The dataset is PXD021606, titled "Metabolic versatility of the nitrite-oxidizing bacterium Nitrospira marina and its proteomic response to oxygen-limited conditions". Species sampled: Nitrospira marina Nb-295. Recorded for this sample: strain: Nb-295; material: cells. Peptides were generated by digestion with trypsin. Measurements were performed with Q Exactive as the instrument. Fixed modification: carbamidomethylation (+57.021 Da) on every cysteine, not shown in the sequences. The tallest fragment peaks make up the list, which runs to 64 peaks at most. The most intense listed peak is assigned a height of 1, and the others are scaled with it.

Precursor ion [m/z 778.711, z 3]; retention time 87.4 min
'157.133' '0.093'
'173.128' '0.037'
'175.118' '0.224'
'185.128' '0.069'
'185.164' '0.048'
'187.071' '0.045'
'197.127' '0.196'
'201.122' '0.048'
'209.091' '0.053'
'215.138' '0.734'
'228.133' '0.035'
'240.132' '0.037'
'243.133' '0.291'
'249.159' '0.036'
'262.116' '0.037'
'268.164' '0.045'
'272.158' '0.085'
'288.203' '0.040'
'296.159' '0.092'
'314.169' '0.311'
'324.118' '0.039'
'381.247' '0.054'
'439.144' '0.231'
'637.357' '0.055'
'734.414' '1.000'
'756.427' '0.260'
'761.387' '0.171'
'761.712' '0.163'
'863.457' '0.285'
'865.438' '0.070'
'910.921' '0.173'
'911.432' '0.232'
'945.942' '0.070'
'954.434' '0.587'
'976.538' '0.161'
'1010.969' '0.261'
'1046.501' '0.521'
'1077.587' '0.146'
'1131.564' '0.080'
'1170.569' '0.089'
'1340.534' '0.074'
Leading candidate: unknown